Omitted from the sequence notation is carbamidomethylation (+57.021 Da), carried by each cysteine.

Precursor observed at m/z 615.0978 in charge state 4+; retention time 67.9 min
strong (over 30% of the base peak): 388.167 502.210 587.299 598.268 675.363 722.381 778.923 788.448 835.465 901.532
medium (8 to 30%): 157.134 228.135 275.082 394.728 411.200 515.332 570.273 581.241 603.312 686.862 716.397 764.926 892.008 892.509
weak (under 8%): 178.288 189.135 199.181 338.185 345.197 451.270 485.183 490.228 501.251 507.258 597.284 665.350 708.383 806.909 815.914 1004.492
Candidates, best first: {"LGSQFHIPHGLANALLICNVIR[Methyl]": "40%", "anything else": "60%"}
Measured neutral mass: 2456.362 Da
Fragment matches:
ion	m/z
b14++	722.381
b15++	778.923
y5	675.363
b16++	835.465
y6	788.448
internal-ICN	388.167
y7	901.532
b13++	686.862
y4	515.332
y6++	394.728
internal-CN	275.082
b17++ 13C	892.509
b17++	892.008
y5++	338.185
y7++	451.270
internal-LICN	501.251
y1	189.135

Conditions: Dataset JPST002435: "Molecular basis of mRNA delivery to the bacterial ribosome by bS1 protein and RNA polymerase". The analysed material came from Escherichia coli. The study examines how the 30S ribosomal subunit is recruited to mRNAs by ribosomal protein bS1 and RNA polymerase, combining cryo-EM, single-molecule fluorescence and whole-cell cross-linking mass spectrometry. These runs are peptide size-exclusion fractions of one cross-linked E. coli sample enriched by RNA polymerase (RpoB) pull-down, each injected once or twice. The sample: fraction: peptide SEC fraction 7. Proteins were digested with trypsin. Acquisition: HCD on Orbitrap Fusion Lumos.